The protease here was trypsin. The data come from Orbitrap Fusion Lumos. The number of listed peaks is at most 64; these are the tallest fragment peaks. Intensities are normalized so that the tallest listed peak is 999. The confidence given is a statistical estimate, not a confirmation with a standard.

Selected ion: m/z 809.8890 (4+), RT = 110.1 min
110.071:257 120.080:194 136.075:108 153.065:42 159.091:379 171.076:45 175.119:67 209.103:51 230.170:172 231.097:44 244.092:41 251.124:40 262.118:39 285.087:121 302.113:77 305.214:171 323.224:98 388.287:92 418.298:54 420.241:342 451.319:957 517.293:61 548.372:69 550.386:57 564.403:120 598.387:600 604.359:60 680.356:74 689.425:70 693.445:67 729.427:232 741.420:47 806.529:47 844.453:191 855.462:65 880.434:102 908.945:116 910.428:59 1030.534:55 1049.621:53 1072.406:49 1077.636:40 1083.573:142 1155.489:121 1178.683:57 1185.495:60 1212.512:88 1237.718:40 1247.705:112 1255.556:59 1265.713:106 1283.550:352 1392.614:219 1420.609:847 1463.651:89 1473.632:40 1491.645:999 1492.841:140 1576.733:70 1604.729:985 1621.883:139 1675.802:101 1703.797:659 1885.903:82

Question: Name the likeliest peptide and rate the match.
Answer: (tmtpro)-DPYEAC(cam)DGAHALVIC(cam)TEWDMFK(tmtpro) - 99%

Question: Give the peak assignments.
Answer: b11 = 1491.645 | b12 = 1604.729 | y1 = 451.319 | b10 = 1420.609 | b13 = 1703.797 | y2 = 598.387 | immonium W = 159.091 | b9 = 1283.550 | b1 = 420.241 | immonium H = 110.071 | y3 = 729.427 | a10 = 1392.614 | immonium F = 120.080 | y4 = 844.453 | intact tag = 305.214 | b7 = 1155.489 | b14++ = 908.945 | immonium Y = 136.075 | b5 = 880.434 | a13 = 1675.802 | a11 = 1463.651 | b8 = 1212.512 | int. WD = 302.113 | b3 = 680.356 | a12 = 1576.733 | b2 = 517.293 | a9 = 1255.556 | y5 = 1030.534 | int. AH = 209.103 | int. TE = 231.097 | int. DGA = 244.092 | b11-H2O = 1473.632

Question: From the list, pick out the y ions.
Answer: y1, y2, y3, y4 and y5.